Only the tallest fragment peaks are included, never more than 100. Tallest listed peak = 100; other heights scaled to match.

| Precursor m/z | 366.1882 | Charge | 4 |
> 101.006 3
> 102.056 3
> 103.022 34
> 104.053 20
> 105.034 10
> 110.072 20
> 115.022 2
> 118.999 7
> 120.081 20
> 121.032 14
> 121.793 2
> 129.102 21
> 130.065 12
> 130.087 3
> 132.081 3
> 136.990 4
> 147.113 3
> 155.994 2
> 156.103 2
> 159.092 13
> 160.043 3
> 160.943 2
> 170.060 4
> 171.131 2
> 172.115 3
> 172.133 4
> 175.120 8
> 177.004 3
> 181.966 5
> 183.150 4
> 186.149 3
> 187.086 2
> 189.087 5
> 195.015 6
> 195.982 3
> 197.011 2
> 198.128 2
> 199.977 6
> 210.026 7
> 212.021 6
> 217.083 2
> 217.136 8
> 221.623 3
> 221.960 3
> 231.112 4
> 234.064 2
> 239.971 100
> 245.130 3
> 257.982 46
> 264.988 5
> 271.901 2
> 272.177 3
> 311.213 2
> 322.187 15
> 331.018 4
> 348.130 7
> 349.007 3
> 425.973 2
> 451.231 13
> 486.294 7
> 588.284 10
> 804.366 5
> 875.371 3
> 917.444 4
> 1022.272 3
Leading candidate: MKVWLSEHEFR (very strong)
PTMs: none; Formula: C67H100N18O17S; Theoretical neutral mass: 1460.7235 Da; Bonds covered: 6 of 10; From protein: Uncharacterized protein (LtaPh_1708400, A0A640KF08); Measured neutral mass: 1460.724 Da; Order not fixed by the main ion series: M1-W4, S6-E7
Ion assignments: 102.06 -> imm E; 104.05 -> imm M; 110.07 -> imm H; 120.08 -> imm F; 159.09 -> imm W; 175.12 -> y1+; 322.19 -> y2+; 451.23 -> y3+; 588.28 -> y4+; 804.37 -> y6+; 917.44 -> y7+

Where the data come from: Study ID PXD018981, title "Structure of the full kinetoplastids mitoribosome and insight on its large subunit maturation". Species listed for the study: Leishmania tarentolae and Trypanosoma cruzi cruzi. Proteins precipitated in cold ammonium acetate/methanol, digested with trypsin, analysed by nanoLC-MS/MS on a Q Exactive Plus with EASY-nanoLC 1000, label-free. Proteins were subjected to digestion with trypsin. Fragmentation by HCD.